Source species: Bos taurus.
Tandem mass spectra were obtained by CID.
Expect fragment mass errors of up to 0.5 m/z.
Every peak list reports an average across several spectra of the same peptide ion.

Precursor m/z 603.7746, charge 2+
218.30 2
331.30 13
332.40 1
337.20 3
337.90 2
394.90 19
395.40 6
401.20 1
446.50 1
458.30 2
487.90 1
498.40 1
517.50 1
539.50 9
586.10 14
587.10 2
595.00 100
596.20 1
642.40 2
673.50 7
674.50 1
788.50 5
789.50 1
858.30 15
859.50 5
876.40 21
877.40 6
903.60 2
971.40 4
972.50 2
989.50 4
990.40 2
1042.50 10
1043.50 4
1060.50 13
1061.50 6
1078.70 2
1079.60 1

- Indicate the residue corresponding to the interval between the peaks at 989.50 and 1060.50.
  The match is alanine (A): gap 71.00, residue mass 71.04.

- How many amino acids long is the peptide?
  The peptide is 11 residues long.

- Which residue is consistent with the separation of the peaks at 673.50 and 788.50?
  The observed gap, 115.00, agrees with the residue mass of aspartate (D), 115.03.

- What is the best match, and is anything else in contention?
  ECADDRADLAK - firm

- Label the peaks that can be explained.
  595.00 precursor-H2O 2+, 876.40 b8, 394.90 y7 2+, 858.30 b8-H2O, 1060.50 b10, 331.30 y3, 1042.50 b10-H2O, 539.50 y10 2+, 673.50 y6, 1061.50 b10 iso1, 877.40 b8 iso1, 788.50 y7, 971.40 b9-H2O, 989.50 b9, 990.40 b9 iso1, 674.50 y6 iso1, 789.50 y7 iso1, 401.20 b4-H2O

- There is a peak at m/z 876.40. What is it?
  m/z 876.40 is due to b8, that is, the first 8 residues (ECADDRAD), charge 1+.

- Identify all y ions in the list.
  y3, y6, y7 and y10.